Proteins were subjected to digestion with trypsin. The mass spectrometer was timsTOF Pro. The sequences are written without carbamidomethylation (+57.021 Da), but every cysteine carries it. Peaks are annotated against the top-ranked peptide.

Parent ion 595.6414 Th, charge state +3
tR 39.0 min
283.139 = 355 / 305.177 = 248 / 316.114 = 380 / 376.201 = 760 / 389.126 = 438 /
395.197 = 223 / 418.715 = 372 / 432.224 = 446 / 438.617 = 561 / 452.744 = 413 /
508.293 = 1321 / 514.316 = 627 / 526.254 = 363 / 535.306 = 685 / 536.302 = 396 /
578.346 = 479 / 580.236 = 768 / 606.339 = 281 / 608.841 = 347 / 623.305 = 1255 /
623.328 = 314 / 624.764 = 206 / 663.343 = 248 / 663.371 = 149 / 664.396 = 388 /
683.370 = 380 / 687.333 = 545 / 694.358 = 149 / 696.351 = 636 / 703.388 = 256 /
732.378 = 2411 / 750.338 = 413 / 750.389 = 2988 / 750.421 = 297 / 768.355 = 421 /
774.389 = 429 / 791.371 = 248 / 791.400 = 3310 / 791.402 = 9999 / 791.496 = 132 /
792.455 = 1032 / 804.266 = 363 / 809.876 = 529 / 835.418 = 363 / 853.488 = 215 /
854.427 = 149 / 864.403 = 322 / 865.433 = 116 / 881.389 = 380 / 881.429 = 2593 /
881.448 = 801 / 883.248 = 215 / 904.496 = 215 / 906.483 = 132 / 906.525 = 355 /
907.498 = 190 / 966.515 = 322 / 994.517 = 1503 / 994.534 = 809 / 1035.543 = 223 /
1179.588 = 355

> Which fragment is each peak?
m/z 508.293: y4
m/z 623.305: y5
m/z 694.358: y6
m/z 791.402: y7
m/z 904.496: y8
m/z 452.744: y8^2
m/z 1035.543: y9
m/z 1179.588: y11
m/z 535.306: b5
m/z 606.339: b6
m/z 750.389: b8
m/z 881.429: b9
m/z 994.517: b10
m/z 774.389: y7-NH3
m/z 732.378: b8-H2O
m/z 864.403: b9-NH3
m/z 578.346: a6

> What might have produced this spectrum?
HLGNLAGSMLPADVYAR, probability 99%

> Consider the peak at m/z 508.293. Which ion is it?
m/z 508.293 is identified as y4, representing the last 4 residues (VYAR), charge 1+.

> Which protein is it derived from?
Methionine--tRNA ligase (metG, B8H5U4), residues 18 to 34.

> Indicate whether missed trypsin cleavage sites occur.
None were missed.